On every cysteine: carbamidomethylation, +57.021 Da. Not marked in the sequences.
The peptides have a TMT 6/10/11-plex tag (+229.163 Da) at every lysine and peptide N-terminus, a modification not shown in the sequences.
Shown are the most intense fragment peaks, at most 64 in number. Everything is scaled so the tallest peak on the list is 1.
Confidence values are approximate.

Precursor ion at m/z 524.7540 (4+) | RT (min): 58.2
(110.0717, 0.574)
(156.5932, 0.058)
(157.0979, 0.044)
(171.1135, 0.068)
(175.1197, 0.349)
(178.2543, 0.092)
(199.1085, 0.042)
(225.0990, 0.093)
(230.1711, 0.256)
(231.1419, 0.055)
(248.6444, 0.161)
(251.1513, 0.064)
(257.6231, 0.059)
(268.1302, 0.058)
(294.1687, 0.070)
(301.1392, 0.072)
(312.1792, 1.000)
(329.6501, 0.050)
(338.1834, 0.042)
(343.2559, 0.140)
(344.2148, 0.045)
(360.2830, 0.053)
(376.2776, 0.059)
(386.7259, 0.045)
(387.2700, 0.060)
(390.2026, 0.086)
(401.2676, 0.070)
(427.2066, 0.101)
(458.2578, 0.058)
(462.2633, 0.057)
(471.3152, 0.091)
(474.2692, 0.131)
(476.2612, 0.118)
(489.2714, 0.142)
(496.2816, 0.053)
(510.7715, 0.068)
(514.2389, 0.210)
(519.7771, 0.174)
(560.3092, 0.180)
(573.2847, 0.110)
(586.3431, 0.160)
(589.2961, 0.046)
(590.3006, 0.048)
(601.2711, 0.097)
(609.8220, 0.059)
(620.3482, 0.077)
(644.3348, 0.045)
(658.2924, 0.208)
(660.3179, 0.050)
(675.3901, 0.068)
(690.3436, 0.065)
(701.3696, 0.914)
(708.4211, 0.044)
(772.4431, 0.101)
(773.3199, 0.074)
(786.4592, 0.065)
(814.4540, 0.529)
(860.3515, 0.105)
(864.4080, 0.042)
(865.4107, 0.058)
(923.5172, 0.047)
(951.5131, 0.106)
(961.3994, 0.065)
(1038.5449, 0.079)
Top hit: LQDDLHSPTSDGSSDHR
Assignment confidence: confident, 99%
Modified residues: only the fixed ones; Formula: C82[13C]4H135N26[15N]O34; Theoretical neutral mass: 2094.9769 Da; Share of listed intensity explained: 74%; Backbone bonds with an ion: 16 of 16; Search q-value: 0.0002; Protein: GntR domain protein (Dhaf_3404, B8FPJ0); Position in protein: 134-150; Residues whose order the peaks leave open: none
Matched peaks: 175.1197 y1 +R, 312.1792 y2 +H, 156.5932 y2++, 427.2066 y3 +D, 514.2389 y4 +S, 257.6231 y4++, 601.2711 y5 +S, 301.1392 y5++, 658.2924 y6 +G, 329.6501 y6++, 773.3199 y7 +D, 860.3515 y8 +S, 961.3994 y9 +T, 343.2559 b1 +L, 471.3152 b2 +Q, 586.3431 b3 +D, 701.3696 b4 +D, 814.4540 b5 +L, 951.5131 b6 +H, 476.2612 b6++, 1038.5449 b7 +S, 519.7771 b7++, 294.1687 y2-H2O, 510.7715 b7-H2O++, 609.8220 b9-H2O++, 786.4592 a5, 923.5172 a6, 171.1135 PT-CO internal, 199.1085 PT internal, 225.0990 HS internal, 251.1513 LH internal, 338.1834 LHS internal, 110.0717 imm H, 230.1711 cleaved tag

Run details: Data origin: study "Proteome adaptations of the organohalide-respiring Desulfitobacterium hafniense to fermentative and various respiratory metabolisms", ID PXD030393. This sample is of Desulfitobacterium hafniense DCB-2 origin. Experimental condition: strain: DCB-2; material: cells; extract: OFF-Gel peptide fraction; fraction: 02. Proteins were digested with trypsin. The fragmentation method was HCD, and the measurements were made on Orbitrap Fusion Lumos.